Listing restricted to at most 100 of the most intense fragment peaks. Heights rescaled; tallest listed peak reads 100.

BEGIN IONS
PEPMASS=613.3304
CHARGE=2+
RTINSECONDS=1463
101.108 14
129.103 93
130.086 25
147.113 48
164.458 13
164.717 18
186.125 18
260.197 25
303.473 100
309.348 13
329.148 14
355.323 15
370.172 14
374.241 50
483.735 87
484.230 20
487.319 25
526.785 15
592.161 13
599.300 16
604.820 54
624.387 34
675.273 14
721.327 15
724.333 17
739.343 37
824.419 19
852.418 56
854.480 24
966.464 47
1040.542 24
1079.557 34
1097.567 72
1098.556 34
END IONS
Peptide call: KGGETEHINLK
ID confidence: 0.99
Formula: C52H88N16O18 | Theoretical neutral mass: 1224.6463 Da | Mass error: -0.0 ppm | Intensity explained: 71% | Backbone bonds with an ion: 8 of 10 | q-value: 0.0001 | Species: Drosophila melanogaster | Neutral mass: 1224.646 Da
Ions assigned: 101.11 (a1); 129.10 (y1-H2O); 130.09 (y1-NH3); 147.11 (y1); 186.13 (b2); 260.20 (y2); 370.17 (b7++); 374.24 (y3); 483.74 (b9++); 487.32 (y4); 604.82 (parent-NH3++); 624.39 (y5); 721.33 (b7-H2O); 739.34 (b7); 852.42 (b8); 854.48 (y7); 966.46 (b9); 1040.54 (y9); 1079.56 (b10); 1097.57 (y10)

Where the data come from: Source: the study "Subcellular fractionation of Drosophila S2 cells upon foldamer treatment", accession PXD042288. Taxonomy: Drosophila melanogaster. The sample: material: cultured cells; medium: Schneider's Drosophila medium; time: 48 h. Proteolytic enzyme: trypsin. Fragmentation by HCD; spectra measured on Q Exactive HF.